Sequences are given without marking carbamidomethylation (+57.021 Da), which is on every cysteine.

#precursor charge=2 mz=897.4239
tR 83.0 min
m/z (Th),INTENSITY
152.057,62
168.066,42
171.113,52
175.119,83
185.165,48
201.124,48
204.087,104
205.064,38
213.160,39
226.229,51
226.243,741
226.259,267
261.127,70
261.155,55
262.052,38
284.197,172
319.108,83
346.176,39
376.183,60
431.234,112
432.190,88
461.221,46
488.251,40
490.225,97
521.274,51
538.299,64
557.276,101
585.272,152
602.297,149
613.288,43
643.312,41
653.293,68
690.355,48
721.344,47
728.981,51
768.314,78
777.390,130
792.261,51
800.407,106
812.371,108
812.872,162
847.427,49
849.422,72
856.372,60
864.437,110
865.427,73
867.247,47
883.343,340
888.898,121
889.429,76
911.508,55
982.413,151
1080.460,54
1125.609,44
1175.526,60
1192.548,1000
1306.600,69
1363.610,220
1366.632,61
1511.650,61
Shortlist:
#1 GILM(ox)GNPLVDDYNDNK: 99%
Elemental formula: C76H120N20O28S; Calculated monoisotopic mass: 1792.8302 Da; Matched intensity: 56%; Bonds covered: 12 of 15
Marked peaks: b2 = 171.113 | int. LV-CO = 185.165 | int. M(ox)G = 205.064 | int. LV = 213.160 | int. LM(ox) = 261.127 | y2 = 261.155 | b3 = 284.197 | int. M(ox)GN = 319.108 | y3 = 376.183 | b4 = 431.234 | int. LM(ox)GN = 432.190 | b5 = 488.251 | y4 = 490.225 | b6-CH4SO = 538.299 | b6-NH3 = 585.272 | b6 = 602.297 | y5 = 653.293 | y6 = 768.314 | y14++ = 812.371 | y14++ M+1 = 812.872 | prec-CH4SO++ = 865.427 | y7 = 883.343 | b9 = 911.508 | y8 = 982.413 | y10-NH3 = 1175.526 | y10 = 1192.548 | y11 = 1306.600 | y12 = 1363.610

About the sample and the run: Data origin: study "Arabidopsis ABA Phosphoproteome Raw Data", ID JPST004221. Source organism: Arabidopsis thaliana. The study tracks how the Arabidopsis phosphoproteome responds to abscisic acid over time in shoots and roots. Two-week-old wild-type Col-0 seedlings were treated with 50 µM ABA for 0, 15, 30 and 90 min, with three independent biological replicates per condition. Experimental condition: strain: Col-0; genotype: wild type; material: root; treatment: abscisic acid (ABA); dose: 50 µM; time: 0 min; extract: phosphopeptide enrichment (HAMMOC). Enzyme: trypsin. The instrument was Q Exactive, and the fragmentation method was HCD.